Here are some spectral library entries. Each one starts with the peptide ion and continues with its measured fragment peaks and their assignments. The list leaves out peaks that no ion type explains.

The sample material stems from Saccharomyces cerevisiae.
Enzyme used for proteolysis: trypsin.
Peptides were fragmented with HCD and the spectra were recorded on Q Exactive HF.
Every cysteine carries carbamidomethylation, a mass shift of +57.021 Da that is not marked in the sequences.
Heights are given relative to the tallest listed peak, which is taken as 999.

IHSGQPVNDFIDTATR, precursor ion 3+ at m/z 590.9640
110.072 161 immonium H
120.081 453 immonium F
169.134 429 internal PV-28
175.119 135 y1
197.129 283 internal PV
201.124 160 internal ID-28
229.118 165 internal ID
230.077 81 internal ND
251.150 176 b2
310.661 136 b6^2
448.253 426 y4
495.268 99 a5
523.263 999 b5
563.279 714 y5
676.363 537 y6
719.383 161 b7
823.432 369 y7
938.463 189 y8
948.454 223 b9
1052.502 591 y9
1095.523 94 b10
Certainty: almost certain

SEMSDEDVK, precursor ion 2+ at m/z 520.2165
129.102 999 y1-18
130.087 256 y1-17
147.113 413 y1
189.087 655 a2
217.082 516 b2
246.182 244 y2
692.310 387 y6
823.345 506 y7
Certainty: almost certain

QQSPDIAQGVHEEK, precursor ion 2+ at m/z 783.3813
110.072 184 immonium H
147.113 154 y1
213.087 278 internal PD
239.114 356 b2-18
240.098 477 b2-17
257.125 326 b2
300.119 228 internal SPD
327.130 324 b3-17
344.157 221 b3
387.187 156 y3-18
538.225 175 b5-18
539.210 335 b5-17
542.258 584 y4
611.807 363 y11^2
655.323 140 y12^2
698.348 537 y6
701.325 146 b13-18^2
774.377 886 precursor-18^2
809.382 259 y7-17
826.406 248 y7
897.444 993 y8
1006.498 144 b10-18
1010.526 397 y9
1125.559 280 y10
1222.609 999 y11
1309.641 696 y12
Certainty: almost certain

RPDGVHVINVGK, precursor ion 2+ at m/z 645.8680
129.103 137 y1-18
147.113 101 y1
186.124 106 y2-18
204.135 272 y2
254.161 98 b2
331.673 364 b6^2
369.188 208 b3
381.206 409 b7^2
400.220 106 y4-17
417.246 999 y4
437.748 207 b8^2
494.771 768 b9^2
525.277 79 b5
530.325 156 y5
544.305 189 b10^2
572.817 109 b11^2
636.863 114 precursor-18^2
637.357 162 precursor-17^2
662.337 229 b6
733.409 127 a7
761.406 257 b7
846.498 143 a8
874.490 259 b8
922.545 86 y9
988.538 176 b9
1059.608 127 a10
1087.606 92 b10
Certainty: almost certain

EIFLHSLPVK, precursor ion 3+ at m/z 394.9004
110.072 286 immonium H
120.081 999 immonium F
129.102 251 y1-18
130.087 266 y1-17
147.113 386 y1
169.134 150 internal PV-28
172.120 45 y3^2
197.129 886 internal PV
215.139 158 a2
225.098 103 internal HS
233.165 216 internal IF-28
246.182 80 y2
251.151 116 internal LH
261.160 38 internal IF
320.172 48 internal LHS-18
331.704 73 y6-18^2
338.182 134 internal LHS
340.708 400 y6^2
343.234 340 y3
397.250 122 y7^2
398.219 111 internal FLH
456.319 60 y4
470.785 83 y8^2
485.251 61 internal FLHS
543.351 202 y5
680.409 230 y6
Certainty: almost certain

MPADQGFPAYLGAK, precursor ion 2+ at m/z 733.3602
129.103 407 y1-18
136.076 239 immonium Y
147.113 240 y1
201.104 173 a2
275.169 257 y3
284.123 326 internal PAD
300.137 233 b3
388.256 232 y4
412.184 165 internal PADQ
415.162 181 b4
551.324 139 y5
616.275 138 internal PADQGF
667.841 467 y13^2
719.412 999 y7
866.485 180 y8
923.500 502 y9
1034.530 185 y10-17
1051.561 156 y10
1166.585 381 y11
1237.618 387 y12
1334.680 152 y13
Certainty: almost certain